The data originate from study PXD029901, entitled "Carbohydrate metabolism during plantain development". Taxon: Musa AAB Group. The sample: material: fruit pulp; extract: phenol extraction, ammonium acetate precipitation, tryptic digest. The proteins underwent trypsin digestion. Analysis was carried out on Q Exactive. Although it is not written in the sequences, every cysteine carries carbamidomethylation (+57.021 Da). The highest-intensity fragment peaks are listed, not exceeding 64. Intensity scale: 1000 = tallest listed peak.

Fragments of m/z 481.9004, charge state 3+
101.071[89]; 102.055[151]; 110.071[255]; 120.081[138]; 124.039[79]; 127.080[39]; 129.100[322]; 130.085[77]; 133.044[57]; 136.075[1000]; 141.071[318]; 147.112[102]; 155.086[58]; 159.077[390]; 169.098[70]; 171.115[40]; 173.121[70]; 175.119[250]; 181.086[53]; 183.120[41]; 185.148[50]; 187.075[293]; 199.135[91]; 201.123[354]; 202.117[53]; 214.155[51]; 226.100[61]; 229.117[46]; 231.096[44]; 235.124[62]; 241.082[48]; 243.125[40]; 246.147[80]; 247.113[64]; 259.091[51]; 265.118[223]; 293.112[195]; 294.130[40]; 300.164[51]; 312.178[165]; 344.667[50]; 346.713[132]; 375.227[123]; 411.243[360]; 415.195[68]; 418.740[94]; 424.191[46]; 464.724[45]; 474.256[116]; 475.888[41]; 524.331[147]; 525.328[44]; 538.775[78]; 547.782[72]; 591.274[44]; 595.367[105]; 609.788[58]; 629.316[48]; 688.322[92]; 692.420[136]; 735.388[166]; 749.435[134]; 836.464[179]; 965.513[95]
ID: GEYEESGPAIVHR, 0.99
Modifications: none | Formula: C62H94N18O22 | Precursor error: +0.3 ppm | Matched intensity: 57% | Observed mass: 1442.679 Da
Annotation: 102.06 -> Imm-E; 110.07 -> Imm-H; 136.08 -> Imm-Y; 159.08 -> a2; 169.10 -> int PA; 175.12 -> y1; 231.10 -> int EE-CO; 241.08 -> int EE-H2O; 259.09 -> int EE; 265.12 -> int EY-CO; 293.11 -> int EY; 312.18 -> y2; 346.71 -> y6++; 375.23 -> y7++; 411.24 -> y3; 418.74 -> y8++; 474.26 -> y9-H2O++; 524.33 -> y4; 538.78 -> y10-H2O++; 547.78 -> y10++; 595.37 -> y5; 629.32 -> y11++; 692.42 -> y6; 749.44 -> y7; 836.46 -> y8; 965.51 -> y9